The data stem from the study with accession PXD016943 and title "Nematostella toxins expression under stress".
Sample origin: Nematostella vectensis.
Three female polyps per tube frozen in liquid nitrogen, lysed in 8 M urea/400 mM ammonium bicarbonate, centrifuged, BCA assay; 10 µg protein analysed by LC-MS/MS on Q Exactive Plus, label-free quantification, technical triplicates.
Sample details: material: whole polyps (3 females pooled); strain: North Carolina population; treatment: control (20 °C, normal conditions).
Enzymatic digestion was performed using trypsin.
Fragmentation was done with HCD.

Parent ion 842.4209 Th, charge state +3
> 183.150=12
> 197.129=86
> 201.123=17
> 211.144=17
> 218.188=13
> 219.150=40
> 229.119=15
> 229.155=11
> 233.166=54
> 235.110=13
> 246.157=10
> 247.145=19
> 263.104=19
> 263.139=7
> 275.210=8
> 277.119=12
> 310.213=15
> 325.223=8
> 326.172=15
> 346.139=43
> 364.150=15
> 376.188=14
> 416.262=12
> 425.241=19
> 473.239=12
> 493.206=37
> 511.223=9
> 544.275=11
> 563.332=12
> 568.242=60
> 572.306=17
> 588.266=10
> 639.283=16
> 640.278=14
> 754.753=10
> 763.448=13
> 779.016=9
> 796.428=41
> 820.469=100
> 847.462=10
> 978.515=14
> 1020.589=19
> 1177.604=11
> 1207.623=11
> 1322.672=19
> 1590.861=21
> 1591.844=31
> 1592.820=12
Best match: FDPLDGSSNIDC[+57.0215]LASIGSIFGIAR
Reliability: very likely, 90%
Runners-up: n/a
Mods: carbamidomethylation on C12; Chemical formula: C110H173N29O37S; Monoisotopic mass: 2524.2268 Da; Precursor error: +5.6 ppm; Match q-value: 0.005; Precursor neutral mass: 2524.241 Da; Termini: one end was not made by the enzyme
Fragment matches:
235.110 → a2
246.157 → y2
263.104 → b2
326.172 → int(DPL)
346.139 → int(GSSN)
416.262 → y4
473.239 → b4
563.332 → y5
588.266 → b5
763.448 → y7
820.469 → y8
1020.589 → y10